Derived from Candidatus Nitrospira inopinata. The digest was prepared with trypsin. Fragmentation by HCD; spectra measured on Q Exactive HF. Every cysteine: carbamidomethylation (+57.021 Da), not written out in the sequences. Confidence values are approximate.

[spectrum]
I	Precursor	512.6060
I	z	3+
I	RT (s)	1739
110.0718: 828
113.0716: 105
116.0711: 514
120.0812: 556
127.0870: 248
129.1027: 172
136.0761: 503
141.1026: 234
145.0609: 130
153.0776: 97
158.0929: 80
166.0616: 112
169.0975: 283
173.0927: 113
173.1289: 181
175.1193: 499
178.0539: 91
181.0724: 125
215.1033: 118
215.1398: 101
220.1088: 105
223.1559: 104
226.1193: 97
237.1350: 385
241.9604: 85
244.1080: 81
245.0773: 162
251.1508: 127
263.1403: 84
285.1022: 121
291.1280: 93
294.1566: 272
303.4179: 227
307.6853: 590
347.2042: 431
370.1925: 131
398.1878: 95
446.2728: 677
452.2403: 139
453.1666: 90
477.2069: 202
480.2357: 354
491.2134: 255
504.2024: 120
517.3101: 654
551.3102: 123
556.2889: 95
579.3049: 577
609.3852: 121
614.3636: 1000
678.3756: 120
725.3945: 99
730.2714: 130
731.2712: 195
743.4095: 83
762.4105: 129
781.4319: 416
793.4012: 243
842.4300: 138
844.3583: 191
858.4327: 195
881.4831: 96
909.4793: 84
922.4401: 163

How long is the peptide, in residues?
A total of 14 residues.

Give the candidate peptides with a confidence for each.
VHGWVVDEPAVATR
P(correct): 0.99

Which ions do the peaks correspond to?
110.0718 → Imm-H
141.1026 → int PA-28
158.0929 → y1-17
169.0975 → int PA
173.0927 → int AT
175.1193 → y1
215.1033 → int VD
237.1350 → b2
244.1080 → int GW
245.0773 → int DE
294.1566 → b3
307.6853 → y6^2
347.2042 → y3
446.2728 → y4
452.2403 → a4
480.2357 → b4
517.3101 → y5
551.3102 → a5
579.3049 → b5
614.3636 → y6
678.3756 → b6
725.3945 → y7-18
743.4095 → y7
793.4012 → b7
858.4327 → y8
922.4401 → b8